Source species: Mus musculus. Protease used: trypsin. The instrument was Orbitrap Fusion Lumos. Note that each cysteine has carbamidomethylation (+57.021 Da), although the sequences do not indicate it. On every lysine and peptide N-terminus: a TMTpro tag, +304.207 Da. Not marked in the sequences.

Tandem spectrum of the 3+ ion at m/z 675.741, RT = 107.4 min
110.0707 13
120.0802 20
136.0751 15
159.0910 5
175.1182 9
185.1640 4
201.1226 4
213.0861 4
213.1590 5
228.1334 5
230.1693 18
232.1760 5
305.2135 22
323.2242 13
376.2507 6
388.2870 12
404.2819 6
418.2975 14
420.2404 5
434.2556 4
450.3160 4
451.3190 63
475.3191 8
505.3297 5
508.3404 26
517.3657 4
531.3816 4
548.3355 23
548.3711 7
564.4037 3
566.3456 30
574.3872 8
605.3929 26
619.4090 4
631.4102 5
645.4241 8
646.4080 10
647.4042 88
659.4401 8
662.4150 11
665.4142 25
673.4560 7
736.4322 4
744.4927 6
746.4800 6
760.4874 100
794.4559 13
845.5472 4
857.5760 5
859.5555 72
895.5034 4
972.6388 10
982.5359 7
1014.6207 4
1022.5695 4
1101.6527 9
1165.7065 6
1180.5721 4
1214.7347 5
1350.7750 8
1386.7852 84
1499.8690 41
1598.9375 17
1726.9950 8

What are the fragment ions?
185.1640 → int. VL-CO
213.1590 → int. VL
305.2135 → intact tag
376.2507 → b1
451.3190 → y1
548.3355 → b3
566.3456 → y2
619.4090 → a4
647.4042 → b4
665.4142 → y3
760.4874 → b5
794.4559 → y4
859.5555 → b6
895.5034 → y5
972.6388 → b7
982.5359 → y6

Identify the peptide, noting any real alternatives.
ATAVLVIASTEVDK
Confidence in the match: 99%

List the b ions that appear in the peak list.
b1, b3, b4, b5, b6 and b7.

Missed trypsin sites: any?
Missed sites: 0.

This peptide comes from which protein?
Eukaryotic translation initiation factor 2A (Eif2a, Q8BJW6), residues 232 to 245.